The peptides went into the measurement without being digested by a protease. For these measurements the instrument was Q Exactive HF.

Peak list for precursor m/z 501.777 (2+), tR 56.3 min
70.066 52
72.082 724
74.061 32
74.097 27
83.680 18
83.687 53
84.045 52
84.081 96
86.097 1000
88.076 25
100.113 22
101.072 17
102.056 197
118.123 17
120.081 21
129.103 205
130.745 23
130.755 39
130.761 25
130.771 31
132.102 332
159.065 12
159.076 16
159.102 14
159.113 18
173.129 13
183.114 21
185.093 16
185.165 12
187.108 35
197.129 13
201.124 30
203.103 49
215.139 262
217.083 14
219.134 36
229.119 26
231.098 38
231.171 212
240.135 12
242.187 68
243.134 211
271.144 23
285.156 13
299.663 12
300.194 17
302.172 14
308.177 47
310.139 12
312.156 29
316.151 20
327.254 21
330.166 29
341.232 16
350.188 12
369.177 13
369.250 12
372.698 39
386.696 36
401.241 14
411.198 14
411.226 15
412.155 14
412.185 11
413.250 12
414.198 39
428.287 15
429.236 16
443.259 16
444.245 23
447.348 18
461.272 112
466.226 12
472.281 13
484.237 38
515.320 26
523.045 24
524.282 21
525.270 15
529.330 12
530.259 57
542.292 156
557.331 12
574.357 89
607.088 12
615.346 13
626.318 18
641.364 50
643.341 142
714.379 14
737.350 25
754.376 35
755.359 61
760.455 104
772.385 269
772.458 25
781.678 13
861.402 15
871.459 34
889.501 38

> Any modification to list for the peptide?
No, none.

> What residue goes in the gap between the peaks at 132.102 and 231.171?
A residue mass of 99.068, that of valine (V), matches the observed gap of 99.069.

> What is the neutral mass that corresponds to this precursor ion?
First m/z − 1.00728, then × 2: 1001.539 Da.

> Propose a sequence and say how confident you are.
TEKGNLEVL
Posterior probability: 98%

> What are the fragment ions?
imm. V at 72.082, a1 at 74.061, imm. E-H2O at 84.045, imm. K-NH3 at 84.081, imm. L/I at 86.097, imm. E at 102.056, y1 at 132.102, EV-CO internal at 201.124, a2 at 203.103, LE-CO internal at 215.139, EV internal at 229.119, b2 at 231.098, y2 at 231.171, LE internal at 243.134, GNL internal at 285.156, b7++ at 386.696, KGNL internal at 413.250, GNLE internal at 414.198, b5 at 530.259, a6 at 615.346, b6-NH3 at 626.318, b6 at 643.341, b7-H2O at 754.376, b7-NH3 at 755.359, b7 at 772.385, y7 at 772.458, b8 at 871.459

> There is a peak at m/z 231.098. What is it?
m/z 231.098 = b2; the first 2 residues (TE), charge 1+.

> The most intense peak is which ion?
m/z 86.097 is imm. L/I: the immonium ion of leucine or isoleucine.

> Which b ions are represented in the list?
b2, b5, b6, b7 and b8.

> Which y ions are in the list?
y1, y2 and y7.